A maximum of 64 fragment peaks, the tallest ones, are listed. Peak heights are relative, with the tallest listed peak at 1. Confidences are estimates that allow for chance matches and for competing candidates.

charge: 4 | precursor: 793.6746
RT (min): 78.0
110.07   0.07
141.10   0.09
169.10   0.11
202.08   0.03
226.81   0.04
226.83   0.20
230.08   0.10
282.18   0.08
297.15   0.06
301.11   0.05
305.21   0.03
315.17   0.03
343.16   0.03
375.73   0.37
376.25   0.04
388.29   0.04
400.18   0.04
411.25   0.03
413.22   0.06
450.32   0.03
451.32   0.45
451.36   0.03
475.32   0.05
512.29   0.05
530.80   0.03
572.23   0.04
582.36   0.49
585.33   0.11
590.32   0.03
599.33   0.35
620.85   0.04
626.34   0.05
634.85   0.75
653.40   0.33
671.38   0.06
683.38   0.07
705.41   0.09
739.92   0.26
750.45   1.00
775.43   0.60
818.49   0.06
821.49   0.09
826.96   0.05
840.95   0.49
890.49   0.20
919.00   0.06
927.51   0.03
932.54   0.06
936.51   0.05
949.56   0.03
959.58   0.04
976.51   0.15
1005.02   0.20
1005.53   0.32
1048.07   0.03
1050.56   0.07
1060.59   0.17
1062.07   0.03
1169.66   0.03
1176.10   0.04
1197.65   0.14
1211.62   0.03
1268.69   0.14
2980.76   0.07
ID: (tmtpro)-AVTELNQHAPLAMVGDGINDAPAMK(tmtpro) (99%)
Modified residues: a TMTpro tag on the N-terminus and a TMTpro tag on K25
Elemental formula: C125[13C]14H229N33[15N]4O42S2
Theoretical neutral mass: 3170.6713 Da
Precursor error: -0.6 ppm
Cleavages seen: 23 of 24
Order taken from the database: T3-E4
Peak labels:
110.07   0.07 [imm H]
141.10   0.09 [internal AP-CO]
169.10   0.11 [internal AP]
202.08   0.03 [internal ND-CO]
226.81   0.04 [n/a]
226.83   0.20 [n/a]
230.08   0.10 [internal ND]
282.18   0.08 [internal APL]
297.15   0.06 [n/a]
301.11   0.05 [internal NDA]
305.21   0.03 [whole tag]
315.17   0.03 [n/a]
343.16   0.03 [internal IND]
375.73   0.37 [y4^2+]
376.25   0.04 [b1]
388.29   0.04 [n/a]
400.18   0.04 [internal DGIN]
411.25   0.03 [y5^2+]
413.22   0.06 [internal PLAM]
450.32   0.03 [n/a]
451.32   0.45 [y1]
451.36   0.03 [n/a]
475.32   0.05 [b2]
512.29   0.05 [internal PLAMV]
530.80   0.03 [n/a]
572.23   0.04 [n/a]
582.36   0.49 [y2]
585.33   0.11 [n/a]
590.32   0.03 [b8-H2O^2+]
599.33   0.35 [b8^2+]
620.85   0.04 [n/a]
626.34   0.05 [b9-NH3^2+]
634.85   0.75 [b9^2+]
653.40   0.33 [y3]
671.38   0.06 [n/a]
683.38   0.07 [b10^2+]
705.41   0.09 [b4]
739.92   0.26 [b11^2+]
750.45   1.00 [y4]
775.43   0.60 [b12^2+]
818.49   0.06 [b5]
821.49   0.09 [y5]
826.96   0.05 [n/a]
840.95   0.49 [b13^2+]
890.49   0.20 [b14^2+]
919.00   0.06 [b15^2+]
927.51   0.03 [n/a]
932.54   0.06 [b6]
936.51   0.05 [y6]
949.56   0.03 [n/a]
959.58   0.04 [n/a]
976.51   0.15 [b16^2+]
1005.02   0.20 [b17^2+]
1005.53   0.32 [b17^2+ isotope]
1048.07   0.03 [n/a]
1050.56   0.07 [y7]
1060.59   0.17 [b7]
1062.07   0.03 [n/a]
1169.66   0.03 [a8]
1176.10   0.04 [b20^2+]
1197.65   0.14 [b8]
1211.62   0.03 [b21^2+]
1268.69   0.14 [b9]
2980.76   0.07 [n/a]

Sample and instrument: The digesting enzyme was trypsin. Mass spectrometer used: Orbitrap Fusion Lumos.